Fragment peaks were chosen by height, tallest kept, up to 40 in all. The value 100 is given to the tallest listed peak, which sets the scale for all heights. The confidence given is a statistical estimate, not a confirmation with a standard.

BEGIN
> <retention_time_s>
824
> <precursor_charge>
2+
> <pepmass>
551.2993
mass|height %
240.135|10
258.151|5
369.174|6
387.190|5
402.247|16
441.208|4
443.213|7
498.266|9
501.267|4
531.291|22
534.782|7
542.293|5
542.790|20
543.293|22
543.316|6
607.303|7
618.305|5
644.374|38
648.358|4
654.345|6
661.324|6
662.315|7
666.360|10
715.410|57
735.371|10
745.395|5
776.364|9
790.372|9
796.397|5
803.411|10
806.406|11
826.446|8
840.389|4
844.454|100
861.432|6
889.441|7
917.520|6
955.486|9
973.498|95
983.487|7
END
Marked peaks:
402.247 → y(3) +NIR
531.291 → y(4) +E
644.374 → y(5) +L
715.410 → y(6) +A
844.454 → y(7) +E
973.498 → y(8) +E
387.190 → b(3) +KEE
826.446 → y(7)-H2O
955.486 → y(8)-H2O
240.135 → b(2)-H2O
369.174 → b(3)-H2O
542.293 → p-H2O++
542.790 → p-NH3++
443.213 → int EEAL
543.293 → p-NH3++ M+1
ID: KEEALENIR 99%
Modifications: none | Calculated monoisotopic mass: 1100.5826 Da | Precursor error: +1.3 ppm | Explained intensity: 71% | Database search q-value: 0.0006 | Observed mass: 1100.584 Da | Order not fixed by the main ion series: N7-R9

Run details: The biological source of the sample is Adineta vaga. Sample details: material: whole animal soluble protein extract. Cleaved with trypsin. Run on timsTOF Pro.